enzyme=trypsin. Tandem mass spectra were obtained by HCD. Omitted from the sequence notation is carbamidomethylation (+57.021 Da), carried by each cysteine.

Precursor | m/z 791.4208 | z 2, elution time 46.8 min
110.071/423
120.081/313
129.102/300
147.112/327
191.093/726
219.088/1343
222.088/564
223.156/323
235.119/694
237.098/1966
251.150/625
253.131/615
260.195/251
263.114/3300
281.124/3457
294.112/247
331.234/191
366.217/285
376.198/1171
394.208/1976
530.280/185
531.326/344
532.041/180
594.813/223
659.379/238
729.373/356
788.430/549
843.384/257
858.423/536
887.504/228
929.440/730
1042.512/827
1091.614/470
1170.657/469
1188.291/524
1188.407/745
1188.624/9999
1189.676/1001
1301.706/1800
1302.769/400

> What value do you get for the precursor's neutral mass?
Applying (m/z − 1.00728) × 2 yields 1580.827 Da.

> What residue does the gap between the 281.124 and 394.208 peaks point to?
The gap equals 113.084 and corresponds to leucine or isoleucine (L/I), which has a residue mass of 113.084.

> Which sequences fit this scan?
(+42.01)-THLPGFVEQAEALK
Assignment confidence: very high, 99%

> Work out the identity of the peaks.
[(110.071, "immonium H"), (120.081, "immonium F"), (129.102, "y1-H2O"), (147.112, "y1"), (223.156, "int(HL-CO)"), (251.150, "int(HL)"), (253.131, "a2"), (260.195, "y2"), (263.114, "b2-H2O"), (281.124, "b2"), (331.234, "y3"), (366.217, "a3"), (376.198, "b3-H2O"), (394.208, "b3"), (530.280, "b5-H2O"), (594.813, "y11++"), (659.379, "y6"), (1188.624, "y11"), (1301.706, "y12")]